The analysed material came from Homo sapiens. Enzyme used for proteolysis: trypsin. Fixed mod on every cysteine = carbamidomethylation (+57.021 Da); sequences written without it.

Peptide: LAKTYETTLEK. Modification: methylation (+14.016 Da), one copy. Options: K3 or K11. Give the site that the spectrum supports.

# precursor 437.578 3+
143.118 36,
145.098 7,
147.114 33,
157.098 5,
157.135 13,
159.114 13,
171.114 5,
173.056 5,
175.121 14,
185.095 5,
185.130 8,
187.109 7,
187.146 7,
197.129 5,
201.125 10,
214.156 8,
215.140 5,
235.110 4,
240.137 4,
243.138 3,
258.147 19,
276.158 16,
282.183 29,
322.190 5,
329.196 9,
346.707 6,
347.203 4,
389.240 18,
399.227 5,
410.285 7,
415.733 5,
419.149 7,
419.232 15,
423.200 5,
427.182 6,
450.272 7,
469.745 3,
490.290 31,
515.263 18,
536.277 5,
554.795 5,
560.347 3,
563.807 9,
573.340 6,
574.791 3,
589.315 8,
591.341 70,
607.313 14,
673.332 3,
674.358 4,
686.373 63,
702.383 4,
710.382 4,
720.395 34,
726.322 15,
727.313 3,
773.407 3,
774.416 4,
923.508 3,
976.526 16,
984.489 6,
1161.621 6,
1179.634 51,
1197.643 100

The site is K3: LAK(me)TYETTLEK. Putting the modification on K3 matches y1 at 147.114, y5 at 591.341 and b6 at 720.395; putting it on K11 does not.

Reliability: 90%
Ions assigned:
* 147.114 = y1
* 157.135 = a2
* 185.130 = b2
* 187.146 = internal TL-CO
* 197.129 = internal TL-H2O
* 214.156 = internal AK(me)
* 215.140 = internal TL
* 243.138 = internal LE
* 258.147 = y2-H2O
* 276.158 = y2
* 389.240 = y3
* 410.285 = b4-H2O
* 490.290 = y4
* 536.277 = internal K(me)TYE
* 554.795 = y9-H2O²⁺
* 563.807 = y9²⁺
* 573.340 = b5-H2O
* 591.341 = y5
* 702.383 = b6-H2O
* 720.395 = b6
* 984.489 = y8
* 1179.634 = y10-H2O
* 1197.643 = y10